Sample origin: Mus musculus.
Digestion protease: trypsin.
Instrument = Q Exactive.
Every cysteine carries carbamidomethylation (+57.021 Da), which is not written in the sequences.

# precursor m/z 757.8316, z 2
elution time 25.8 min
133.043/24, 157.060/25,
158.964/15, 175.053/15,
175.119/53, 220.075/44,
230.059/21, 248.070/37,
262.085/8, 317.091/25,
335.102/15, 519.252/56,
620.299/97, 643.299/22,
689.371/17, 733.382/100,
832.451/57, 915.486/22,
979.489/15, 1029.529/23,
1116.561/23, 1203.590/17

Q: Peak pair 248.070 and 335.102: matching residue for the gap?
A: The observed gap, 87.032, agrees with the residue mass of serine (S), 87.032.

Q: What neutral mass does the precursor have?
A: First m/z − 1.00728, then × 2: 1513.649 Da.

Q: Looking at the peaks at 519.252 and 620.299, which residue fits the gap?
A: Difference 101.047, in line with threonine (T) (residue mass 101.048).

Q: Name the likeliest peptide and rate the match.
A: CSSSNM[Oxidation]VLTGSAER, probability 0.99

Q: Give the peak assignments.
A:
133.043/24 a1, 157.060/25 unassigned,
158.964/15 unassigned, 175.053/15 unassigned,
175.119/53 y1, 220.075/44 a2,
230.059/21 b2-H2O, 248.070/37 b2,
262.085/8 internal NM[Oxidation], 317.091/25 b3-H2O,
335.102/15 b3, 519.252/56 y5,
620.299/97 y6, 643.299/22 unassigned,
689.371/17 unassigned, 733.382/100 y7,
832.451/57 y8, 915.486/22 y9-CH4SO,
979.489/15 y9, 1029.529/23 y10-CH4SO,
1116.561/23 y11-CH4SO, 1203.590/17 y12-CH4SO

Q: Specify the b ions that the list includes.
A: b2 and b3.

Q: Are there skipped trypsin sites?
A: It has none.

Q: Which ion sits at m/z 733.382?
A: The ion y7 accounts for m/z 733.382: the last 7 residues (LTGSAER), charge 1+.